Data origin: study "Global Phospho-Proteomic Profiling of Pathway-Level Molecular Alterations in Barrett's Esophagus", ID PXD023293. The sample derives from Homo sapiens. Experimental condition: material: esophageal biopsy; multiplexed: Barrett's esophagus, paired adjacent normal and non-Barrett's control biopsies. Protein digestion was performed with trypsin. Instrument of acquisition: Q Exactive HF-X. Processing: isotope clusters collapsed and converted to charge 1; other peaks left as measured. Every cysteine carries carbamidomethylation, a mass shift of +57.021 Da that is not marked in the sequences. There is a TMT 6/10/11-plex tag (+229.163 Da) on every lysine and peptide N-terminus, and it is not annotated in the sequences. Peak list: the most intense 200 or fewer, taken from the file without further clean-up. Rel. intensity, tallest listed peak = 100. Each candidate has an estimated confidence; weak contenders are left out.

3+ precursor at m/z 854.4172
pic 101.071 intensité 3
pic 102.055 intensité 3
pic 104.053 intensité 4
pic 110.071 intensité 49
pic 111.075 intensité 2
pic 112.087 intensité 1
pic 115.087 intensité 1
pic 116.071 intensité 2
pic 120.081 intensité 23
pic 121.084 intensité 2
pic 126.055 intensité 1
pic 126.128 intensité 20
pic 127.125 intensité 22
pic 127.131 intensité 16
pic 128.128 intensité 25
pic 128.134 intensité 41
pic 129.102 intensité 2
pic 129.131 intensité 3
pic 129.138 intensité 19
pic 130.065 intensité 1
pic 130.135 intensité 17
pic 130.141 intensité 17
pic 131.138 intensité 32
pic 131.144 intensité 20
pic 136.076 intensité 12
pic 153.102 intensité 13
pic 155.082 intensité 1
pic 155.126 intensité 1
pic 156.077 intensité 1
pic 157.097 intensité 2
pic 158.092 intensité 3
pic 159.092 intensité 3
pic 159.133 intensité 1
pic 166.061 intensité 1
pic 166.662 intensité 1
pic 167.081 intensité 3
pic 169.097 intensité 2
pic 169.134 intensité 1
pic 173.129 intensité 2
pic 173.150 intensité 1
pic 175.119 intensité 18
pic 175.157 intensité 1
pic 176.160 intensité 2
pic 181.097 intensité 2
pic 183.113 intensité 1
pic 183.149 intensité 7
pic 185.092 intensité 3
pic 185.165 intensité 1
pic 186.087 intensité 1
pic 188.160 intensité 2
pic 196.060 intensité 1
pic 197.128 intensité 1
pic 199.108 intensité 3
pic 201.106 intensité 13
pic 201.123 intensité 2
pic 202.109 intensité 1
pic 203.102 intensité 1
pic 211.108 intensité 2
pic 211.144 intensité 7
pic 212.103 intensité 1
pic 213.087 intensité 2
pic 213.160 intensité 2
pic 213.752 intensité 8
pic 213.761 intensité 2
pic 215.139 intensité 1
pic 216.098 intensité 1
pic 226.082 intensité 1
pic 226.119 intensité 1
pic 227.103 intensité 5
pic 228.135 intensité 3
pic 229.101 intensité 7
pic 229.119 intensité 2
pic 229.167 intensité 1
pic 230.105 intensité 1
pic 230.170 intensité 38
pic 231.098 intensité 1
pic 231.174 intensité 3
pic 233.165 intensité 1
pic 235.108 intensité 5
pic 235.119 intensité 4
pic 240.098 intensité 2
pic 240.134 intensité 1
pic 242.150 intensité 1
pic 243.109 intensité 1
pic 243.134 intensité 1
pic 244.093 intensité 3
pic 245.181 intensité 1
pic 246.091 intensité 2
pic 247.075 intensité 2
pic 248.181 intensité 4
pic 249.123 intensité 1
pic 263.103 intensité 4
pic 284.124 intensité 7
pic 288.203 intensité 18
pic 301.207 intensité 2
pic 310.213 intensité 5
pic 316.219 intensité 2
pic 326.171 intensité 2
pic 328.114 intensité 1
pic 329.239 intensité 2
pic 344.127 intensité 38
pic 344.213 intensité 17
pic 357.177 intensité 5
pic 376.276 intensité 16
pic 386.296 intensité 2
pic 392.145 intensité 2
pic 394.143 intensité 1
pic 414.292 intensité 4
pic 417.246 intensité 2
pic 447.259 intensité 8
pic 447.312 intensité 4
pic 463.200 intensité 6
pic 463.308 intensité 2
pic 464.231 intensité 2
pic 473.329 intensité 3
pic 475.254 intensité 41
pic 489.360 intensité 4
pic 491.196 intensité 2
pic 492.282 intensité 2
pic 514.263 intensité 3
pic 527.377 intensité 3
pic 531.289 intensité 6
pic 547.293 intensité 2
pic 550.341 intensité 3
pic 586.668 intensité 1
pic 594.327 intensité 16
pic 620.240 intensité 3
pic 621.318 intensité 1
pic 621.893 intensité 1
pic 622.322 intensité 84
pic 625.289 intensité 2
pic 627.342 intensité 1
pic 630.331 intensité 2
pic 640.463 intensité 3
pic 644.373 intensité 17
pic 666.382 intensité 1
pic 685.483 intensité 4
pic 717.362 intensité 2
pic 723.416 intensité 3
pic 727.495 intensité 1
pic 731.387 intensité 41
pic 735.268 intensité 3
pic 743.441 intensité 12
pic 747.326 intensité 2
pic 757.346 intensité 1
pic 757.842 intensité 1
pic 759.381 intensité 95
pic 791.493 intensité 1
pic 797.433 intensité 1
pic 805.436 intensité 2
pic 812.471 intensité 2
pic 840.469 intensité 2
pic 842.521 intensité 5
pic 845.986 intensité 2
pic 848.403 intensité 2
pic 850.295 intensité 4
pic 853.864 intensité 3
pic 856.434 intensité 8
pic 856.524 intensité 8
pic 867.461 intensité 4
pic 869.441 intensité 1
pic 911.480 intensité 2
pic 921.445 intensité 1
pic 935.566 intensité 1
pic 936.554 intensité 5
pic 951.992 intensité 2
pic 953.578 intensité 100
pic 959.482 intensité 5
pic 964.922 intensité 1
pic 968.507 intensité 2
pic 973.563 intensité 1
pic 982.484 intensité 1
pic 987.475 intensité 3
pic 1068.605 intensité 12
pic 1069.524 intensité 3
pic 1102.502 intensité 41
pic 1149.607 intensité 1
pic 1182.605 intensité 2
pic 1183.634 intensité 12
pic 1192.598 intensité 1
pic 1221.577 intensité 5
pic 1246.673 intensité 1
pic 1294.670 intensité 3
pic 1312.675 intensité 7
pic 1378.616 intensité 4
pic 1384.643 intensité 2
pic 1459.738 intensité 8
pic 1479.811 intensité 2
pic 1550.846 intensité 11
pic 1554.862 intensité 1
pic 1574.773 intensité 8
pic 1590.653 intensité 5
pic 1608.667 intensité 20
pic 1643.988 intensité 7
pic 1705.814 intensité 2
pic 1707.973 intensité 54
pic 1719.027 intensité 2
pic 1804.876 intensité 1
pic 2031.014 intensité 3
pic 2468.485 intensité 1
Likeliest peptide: NMFHPMDFEDDPLVLNEIR
Assignment confidence: very strong, 99%
Precursor mass error: +0.2 ppm; Matched intensity: 78%; Protein match: 17S U2 SnRNP complex component HTATSF1 (HTATSF1, O43719); Species: Homo sapiens; Precursor neutral mass: 2560.230 Da
Interpreted peaks: 175.119 y(1), 288.203 y(2), 417.246 y(3), 531.289 y(4), 644.373 y(5), 743.441 y(6), 856.524 y(7), 953.578 y(8), 1068.605 y(9), 1183.634 y(10), 1312.675 y(11), 1459.738 y(12), 1574.773 y(13), 1705.814 y(14), 344.213 b(1), 475.254 b(2), 622.322 b(3), 759.381 b(4), 856.434 b(5), 987.475 b(6), 1102.502 b(7), 625.289 b(8)++, 1378.616 b(9), 747.326 b(10)++, 1608.667 b(11), 158.092 y(1)-NH3, 514.263 y(4)-NH3, 627.342 y(5)-NH3, 935.566 y(8)-H2O, 936.554 y(8)-NH3, 1294.670 y(11)-H2O, 1590.653 b(11)-H2O, 316.219 a(1), 447.259 a(2), 594.327 a(3), 731.387 a(4), 959.482 a(6), 183.149 PL-CO internal, 185.092 DP-CO internal, 185.165 LV-CO internal, 201.106 PM-CO internal, 211.144 PL internal, 213.087 DP internal, 213.160 LV internal, 215.139 EI-CO internal, 216.098 NE-CO internal, 226.082 NE-H2O internal, 228.135 LN internal, 229.101 PM internal, 235.108 DF-CO internal, 235.119 HP internal, 243.134 EI internal, 244.093 NE internal, 247.075 MD internal, 263.103 DF internal, 310.213 PLV internal, 326.171 DPL internal, 328.114 DDP internal, 344.127 PMD internal, 357.177 LNE internal, 392.145 DFE internal, 394.143 MDF internal, 491.196 PMDF internal, 620.240 PMDFE internal, 666.382 PLVLNE internal, 735.268 PMDFED internal, 102.055 imm E, 104.053 imm M, 110.071 imm H, 112.087 imm R-NH3, 120.081 imm F, 230.170 intact tag, 126.128 reporter, 127.125 reporter, 127.131 reporter, 128.128 reporter, 128.134 reporter, 129.131 reporter, 129.138 reporter, 130.135 reporter, 130.141 reporter, 131.138 reporter, 131.144 reporter, 111.075 imm H iso1, 121.084 imm F iso1, 202.109 PM-CO internal iso1, 230.105 PM internal iso1, 231.174 intact tag iso1